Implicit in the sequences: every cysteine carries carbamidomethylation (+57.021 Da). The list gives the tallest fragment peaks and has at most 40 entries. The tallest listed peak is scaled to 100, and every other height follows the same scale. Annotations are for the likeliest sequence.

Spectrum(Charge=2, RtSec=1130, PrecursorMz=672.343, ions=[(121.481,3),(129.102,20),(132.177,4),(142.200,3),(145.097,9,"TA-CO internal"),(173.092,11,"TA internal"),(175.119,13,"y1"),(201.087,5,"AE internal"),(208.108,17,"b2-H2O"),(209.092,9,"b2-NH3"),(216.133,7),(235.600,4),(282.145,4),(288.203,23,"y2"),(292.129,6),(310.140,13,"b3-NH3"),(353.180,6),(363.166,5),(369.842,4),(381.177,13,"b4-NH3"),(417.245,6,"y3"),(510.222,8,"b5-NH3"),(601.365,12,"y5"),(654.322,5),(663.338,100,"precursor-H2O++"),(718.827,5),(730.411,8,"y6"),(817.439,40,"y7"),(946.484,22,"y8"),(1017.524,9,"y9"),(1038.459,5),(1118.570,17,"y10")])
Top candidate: QPTAESEALELR
Chance of being right: 99%
Mods: none
Elemental formula: C56H94N16O22
Monoisotopic mass: 1342.6729 Da
Share of listed intensity explained: 80%
Backbone bonds with an ion: 9 of 11
Residues the ladder does not order: Q1-P2, A8-L9

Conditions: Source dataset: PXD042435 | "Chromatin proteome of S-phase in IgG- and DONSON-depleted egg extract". The sample is from Xenopus laevis. Sample conditions: material: egg extract replicating chromatin; fraction: band 04. The peptides come from proteins digested with trypsin. Instrument of acquisition: Orbitrap Fusion Lumos.